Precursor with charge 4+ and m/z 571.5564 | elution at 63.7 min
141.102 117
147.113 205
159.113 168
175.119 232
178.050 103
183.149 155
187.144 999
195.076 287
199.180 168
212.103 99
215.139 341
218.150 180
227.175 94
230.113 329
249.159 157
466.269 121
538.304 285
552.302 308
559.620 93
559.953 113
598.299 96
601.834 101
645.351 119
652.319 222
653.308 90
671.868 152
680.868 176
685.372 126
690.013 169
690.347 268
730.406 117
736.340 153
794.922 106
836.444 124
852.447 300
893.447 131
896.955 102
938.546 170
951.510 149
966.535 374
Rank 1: TQPLTQREQLHVSAVETFAK
P(correct): 90%
Modified residues: none
Molecular formula: C100H163N29O32
Precursor mass error: -2.4 ppm
Intensity explained: 21%
Protein: Tetratricopeptide repeat protein 38 (TTC38, A0A9L0TIW2)
Precursor neutral mass: 2282.196 Da
Stretches of unproven order: T1-Q2, P3-H11, S13-E16, T17-F18
Annotated peaks:
141.102 117 ?
147.113 205 y1
159.113 168 ?
175.119 232 ?
178.050 103 ?
183.149 155 ?
187.144 999 ?
195.076 287 ?
199.180 168 ?
212.103 99 b2-H2O
215.139 341 ?
218.150 180 y2
227.175 94 ?
230.113 329 b2
249.159 157 ?
466.269 121 y4
538.304 285 ?
552.302 308 ?
559.620 93 ?
559.953 113 ?
598.299 96 ?
601.834 101 ?
645.351 119 ?
652.319 222 ?
653.308 90 ?
671.868 152 ?
680.868 176 ?
685.372 126 y18^3
690.013 169 ?
690.347 268 ?
730.406 117 ?
736.340 153 ?
794.922 106 ?
836.444 124 b15-NH3^2
852.447 300 y8
893.447 131 ?
896.955 102 ?
938.546 170 ?
951.510 149 y9
966.535 374 ?

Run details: Sample: Equus caballus. The proteins underwent trypsin digestion. Fragmentation: HCD.